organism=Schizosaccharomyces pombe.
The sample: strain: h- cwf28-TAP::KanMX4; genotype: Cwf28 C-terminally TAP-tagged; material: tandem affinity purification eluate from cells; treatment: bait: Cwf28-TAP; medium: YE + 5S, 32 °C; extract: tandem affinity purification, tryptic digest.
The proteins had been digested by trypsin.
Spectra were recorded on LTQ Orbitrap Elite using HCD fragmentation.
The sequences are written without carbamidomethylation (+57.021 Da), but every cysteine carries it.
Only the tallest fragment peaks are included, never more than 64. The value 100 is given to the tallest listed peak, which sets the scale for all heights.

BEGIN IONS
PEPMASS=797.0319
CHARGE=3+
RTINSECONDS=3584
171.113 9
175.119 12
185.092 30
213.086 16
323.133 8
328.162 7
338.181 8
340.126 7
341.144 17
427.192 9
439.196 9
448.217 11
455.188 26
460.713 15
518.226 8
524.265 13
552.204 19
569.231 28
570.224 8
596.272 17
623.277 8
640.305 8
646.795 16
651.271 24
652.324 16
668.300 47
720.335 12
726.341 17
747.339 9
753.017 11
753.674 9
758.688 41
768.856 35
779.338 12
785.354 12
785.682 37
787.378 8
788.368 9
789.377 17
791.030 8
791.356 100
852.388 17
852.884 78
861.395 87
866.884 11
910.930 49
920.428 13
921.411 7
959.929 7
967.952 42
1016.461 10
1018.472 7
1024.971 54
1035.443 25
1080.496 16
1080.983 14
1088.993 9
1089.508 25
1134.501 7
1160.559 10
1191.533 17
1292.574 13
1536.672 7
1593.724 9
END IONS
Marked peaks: y_1 +R = 175.119; y_2 +Y = 338.181; y_3 +W = 524.265; y_4 +Q = 652.324; y_5 +H = 789.377; y_6 +M = 920.428; y_6 2+ = 460.713; y_7 +D = 1035.443; y_7 2+ = 518.226; y_8 +V = 1134.501; y_9 +G = 1191.533; y_9 2+ = 596.272; y_10 +T = 1292.574; y_10 2+ = 646.795; y_11 2+ +F = 720.335; y_12 2+ +P = 768.856; y_13 +G = 1593.724; y_14 2+ +Q = 861.395; y_15 2+ +V = 910.930; y_16 2+ +N = 967.952; y_17 2+ +N = 1024.971; y_18 2+ +Q = 1088.993; y_18 3+ = 726.341; y_19 3+ +P = 758.688; b_2 +DP = 213.086; b_3 +Q = 341.144; b_4 +N = 455.188; b_5 +N = 569.231; b_6 +V = 668.300; y_13-H2O 2+ = 788.368; y_14-H2O 2+ = 852.388; y_14-NH3 2+ = 852.884; y_17-NH3 2+ = 1016.461; b_3-H2O = 323.133; b_5-NH3 = 552.204; b_6-NH3 = 651.271; b_7-NH3 = 779.338; a_2 = 185.092; a_4 = 427.192; a_6 = 640.305; parent-H2O 3+ = 791.030; parent-NH3 3+ = 791.356; internal NNV = 328.162
Plausible peptides:
#1 DPQNNVQGPFTGVDMHQWYR - very strong, 99%
Modifications: none; Taxon: Schizosaccharomyces pombe; Residues the ladder does not order: none